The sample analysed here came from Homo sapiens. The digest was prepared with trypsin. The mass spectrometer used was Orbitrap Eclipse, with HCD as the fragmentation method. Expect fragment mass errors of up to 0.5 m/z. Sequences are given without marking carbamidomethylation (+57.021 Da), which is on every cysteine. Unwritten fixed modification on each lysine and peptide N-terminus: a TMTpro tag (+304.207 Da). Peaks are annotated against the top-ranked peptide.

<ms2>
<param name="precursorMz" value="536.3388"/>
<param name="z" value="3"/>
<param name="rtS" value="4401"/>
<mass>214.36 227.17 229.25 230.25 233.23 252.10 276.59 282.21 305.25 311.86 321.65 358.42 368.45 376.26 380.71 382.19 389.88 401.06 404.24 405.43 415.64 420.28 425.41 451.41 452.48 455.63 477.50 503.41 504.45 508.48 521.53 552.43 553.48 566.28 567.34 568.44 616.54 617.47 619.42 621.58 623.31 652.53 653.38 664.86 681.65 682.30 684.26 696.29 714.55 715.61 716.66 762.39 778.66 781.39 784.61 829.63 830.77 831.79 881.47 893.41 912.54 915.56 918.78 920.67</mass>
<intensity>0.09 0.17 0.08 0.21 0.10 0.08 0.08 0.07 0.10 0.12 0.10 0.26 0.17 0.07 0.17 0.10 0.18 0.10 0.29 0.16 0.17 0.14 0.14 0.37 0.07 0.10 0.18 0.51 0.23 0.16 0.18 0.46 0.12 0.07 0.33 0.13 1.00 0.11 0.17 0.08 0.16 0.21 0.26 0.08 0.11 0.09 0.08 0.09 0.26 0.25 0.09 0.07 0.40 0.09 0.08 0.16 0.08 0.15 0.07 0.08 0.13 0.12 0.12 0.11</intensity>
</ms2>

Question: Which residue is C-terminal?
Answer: Lysine, i.e. K.

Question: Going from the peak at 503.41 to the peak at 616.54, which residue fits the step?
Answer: The spacing comes out at 113.13. That corresponds to leucine or isoleucine (L/I), residue mass 113.08.

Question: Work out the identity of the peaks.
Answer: 451.41 y1 +K | 552.43 y2 +T | 778.66 y4 +PE | 389.88 y4++ | 503.41 b2 +VV | 616.54 b3 +I | 358.42 b4++ +V | 829.63 b5 +N | 415.64 b5++ | 452.48 y1 isotope | 504.45 b2 isotope | 553.48 y2 isotope | 617.47 b3 isotope | 830.77 b5 isotope

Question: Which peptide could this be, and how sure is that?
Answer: VVIVNPETK
P(correct): 99%
Close rivals: -